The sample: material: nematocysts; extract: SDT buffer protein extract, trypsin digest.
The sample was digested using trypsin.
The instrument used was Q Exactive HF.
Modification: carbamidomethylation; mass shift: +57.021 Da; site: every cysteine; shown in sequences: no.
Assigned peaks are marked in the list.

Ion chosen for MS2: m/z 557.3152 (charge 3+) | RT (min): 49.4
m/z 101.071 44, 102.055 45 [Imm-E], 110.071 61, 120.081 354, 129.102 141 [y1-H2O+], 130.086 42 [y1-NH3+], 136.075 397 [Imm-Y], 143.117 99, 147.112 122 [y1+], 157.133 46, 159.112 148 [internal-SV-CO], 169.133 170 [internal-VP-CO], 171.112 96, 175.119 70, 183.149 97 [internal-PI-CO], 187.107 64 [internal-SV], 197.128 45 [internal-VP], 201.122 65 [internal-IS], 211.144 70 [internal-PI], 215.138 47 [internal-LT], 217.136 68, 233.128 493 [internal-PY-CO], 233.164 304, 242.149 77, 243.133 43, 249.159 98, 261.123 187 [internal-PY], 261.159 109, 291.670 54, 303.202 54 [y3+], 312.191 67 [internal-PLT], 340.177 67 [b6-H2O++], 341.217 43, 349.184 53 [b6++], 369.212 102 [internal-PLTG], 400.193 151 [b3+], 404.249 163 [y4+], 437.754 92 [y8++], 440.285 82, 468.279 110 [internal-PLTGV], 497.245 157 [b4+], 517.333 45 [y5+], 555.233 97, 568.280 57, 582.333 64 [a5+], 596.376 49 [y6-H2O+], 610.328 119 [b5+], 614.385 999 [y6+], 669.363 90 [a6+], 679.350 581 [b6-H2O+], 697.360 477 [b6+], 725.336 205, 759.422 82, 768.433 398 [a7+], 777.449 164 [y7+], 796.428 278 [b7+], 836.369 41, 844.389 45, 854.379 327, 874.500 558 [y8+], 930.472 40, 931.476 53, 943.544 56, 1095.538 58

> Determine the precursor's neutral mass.
Applying (m/z − 1.00728) × 3 yields 1668.924 Da.

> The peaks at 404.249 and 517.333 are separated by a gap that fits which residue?
Difference 113.084, in line with leucine or isoleucine (L/I) (residue mass 113.084).

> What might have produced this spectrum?
NREPISVPYPLTGVK
Assignment confidence: 99%

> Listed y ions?
y1, y3, y4, y5, y6, y7 and y8.

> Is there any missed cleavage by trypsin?
1, located after R2.